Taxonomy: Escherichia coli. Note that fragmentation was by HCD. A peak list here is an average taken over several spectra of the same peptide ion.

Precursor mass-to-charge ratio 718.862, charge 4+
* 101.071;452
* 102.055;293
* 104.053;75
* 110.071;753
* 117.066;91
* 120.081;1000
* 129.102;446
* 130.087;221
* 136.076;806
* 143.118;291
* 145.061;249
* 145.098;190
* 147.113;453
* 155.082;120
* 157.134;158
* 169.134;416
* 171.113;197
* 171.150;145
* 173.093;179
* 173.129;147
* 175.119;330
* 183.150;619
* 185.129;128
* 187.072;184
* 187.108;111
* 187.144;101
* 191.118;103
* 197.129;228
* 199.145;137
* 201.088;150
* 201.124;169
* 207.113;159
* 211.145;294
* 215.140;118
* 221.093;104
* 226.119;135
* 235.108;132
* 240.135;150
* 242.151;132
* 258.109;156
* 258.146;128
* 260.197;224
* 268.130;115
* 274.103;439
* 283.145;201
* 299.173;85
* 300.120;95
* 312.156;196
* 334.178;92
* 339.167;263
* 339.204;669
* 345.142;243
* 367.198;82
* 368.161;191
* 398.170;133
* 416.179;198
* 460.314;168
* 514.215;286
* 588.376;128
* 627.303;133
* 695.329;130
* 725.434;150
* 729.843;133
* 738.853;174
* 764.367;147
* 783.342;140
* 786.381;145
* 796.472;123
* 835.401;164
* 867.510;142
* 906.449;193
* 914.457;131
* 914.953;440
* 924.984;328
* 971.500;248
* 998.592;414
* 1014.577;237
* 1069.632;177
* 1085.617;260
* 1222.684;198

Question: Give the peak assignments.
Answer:
* 147.11 = y1 +K
* 260.20 = y2 +L
* 187.14 = y3 2+ +L
* 460.31 = y4 +S
* 588.38 = y5 +Q
* 725.43 = y6 +H
* 796.47 = y7 +A
* 867.51 = y8 +A
* 1014.58 = y9 +F
* 1085.62 = y10 +A
* 1222.68 = y11 +H
* 924.98 = y17 2+
* 145.06 = b2 +SG
* 274.10 = b3 +E
* 345.14 = b4 +A
* 416.18 = b5 +A
* 783.34 = b8 +FYG
* 129.10 = y1-H2O
* 130.09 = y1-NH3
* 398.17 = b5-H2O
* 117.07 = a2
* 258.11 = int. GEA
* 299.17 = int. GLQ
* 312.16 = int. PVD
* 334.18 = int. YGL
* 339.20 = int. LQP
* 368.16 = int. FYG
* 514.22 = int. PVDSD
* 627.30 = int. PVDSDL
* 101.07 = Imm-Q
* 102.06 = Imm-E
* 110.07 = Imm-H
* 120.08 = Imm-F
* 136.08 = Imm-Y

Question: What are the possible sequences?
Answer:
* SGEAAFYGLQPVDSDLHAFAAHQSLLK (firm)